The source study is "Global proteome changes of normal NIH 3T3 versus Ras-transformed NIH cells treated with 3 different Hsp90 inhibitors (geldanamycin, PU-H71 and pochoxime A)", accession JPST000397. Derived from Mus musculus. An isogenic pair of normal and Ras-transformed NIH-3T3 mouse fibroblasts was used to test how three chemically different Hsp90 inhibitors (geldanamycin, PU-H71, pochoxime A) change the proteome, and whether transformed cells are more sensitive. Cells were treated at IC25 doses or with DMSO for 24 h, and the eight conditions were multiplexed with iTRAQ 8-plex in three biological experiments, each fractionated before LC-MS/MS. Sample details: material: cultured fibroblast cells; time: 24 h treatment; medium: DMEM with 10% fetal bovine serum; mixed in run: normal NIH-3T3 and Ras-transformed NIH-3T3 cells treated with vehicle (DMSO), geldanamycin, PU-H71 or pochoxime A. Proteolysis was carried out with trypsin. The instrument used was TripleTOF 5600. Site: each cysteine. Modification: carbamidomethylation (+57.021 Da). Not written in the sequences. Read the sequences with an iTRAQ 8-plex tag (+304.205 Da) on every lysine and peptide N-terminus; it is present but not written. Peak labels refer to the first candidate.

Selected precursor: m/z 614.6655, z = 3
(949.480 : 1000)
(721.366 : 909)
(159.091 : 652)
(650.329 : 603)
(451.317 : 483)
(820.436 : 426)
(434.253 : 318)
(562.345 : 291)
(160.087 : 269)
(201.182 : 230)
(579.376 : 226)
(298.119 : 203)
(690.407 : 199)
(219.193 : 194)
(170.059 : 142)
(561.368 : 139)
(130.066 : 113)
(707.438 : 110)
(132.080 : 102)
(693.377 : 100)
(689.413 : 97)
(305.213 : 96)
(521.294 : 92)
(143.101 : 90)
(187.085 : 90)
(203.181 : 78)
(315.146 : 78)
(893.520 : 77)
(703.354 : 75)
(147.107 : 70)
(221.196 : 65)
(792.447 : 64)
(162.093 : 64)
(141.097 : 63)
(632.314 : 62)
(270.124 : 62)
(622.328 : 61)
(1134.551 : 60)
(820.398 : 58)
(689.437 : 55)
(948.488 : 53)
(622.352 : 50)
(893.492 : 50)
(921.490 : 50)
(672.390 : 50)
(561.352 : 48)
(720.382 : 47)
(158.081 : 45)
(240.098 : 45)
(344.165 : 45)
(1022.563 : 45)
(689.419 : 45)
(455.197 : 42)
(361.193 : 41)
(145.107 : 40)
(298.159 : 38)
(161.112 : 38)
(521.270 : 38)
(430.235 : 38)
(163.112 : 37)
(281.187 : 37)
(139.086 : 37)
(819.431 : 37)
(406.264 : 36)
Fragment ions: 451.317 y1, 579.376 y2, 707.438 y3, 893.520 y4, 1022.563 y5, 434.253 b1, 521.294 b2, 650.329 b3, 721.366 b4, 820.436 b5, 949.480 b6, 561.368 y2-H2O, 562.345 y2-NH3, 690.407 y3-NH3, 632.314 b3-H2O, 703.354 b4-H2O, 406.264 a1, 622.328 a3, 693.377 a4, 315.146 internal WQ, 159.091 W immonium, 305.213 whole tag
Candidate: ESEAVEWQQK
Confidence: high
Modifications: only the fixed ones
Molecular formula: C67[13C]14H128N20[15N]2O26
Precursor error: -1.8 ppm
Cleavages seen: 9 of 9
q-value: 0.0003
Protein: Moesin (Msn, P26041)
Species: Mus musculus
Neutral mass: 1840.975 Da
Order not fixed by the main ion series: none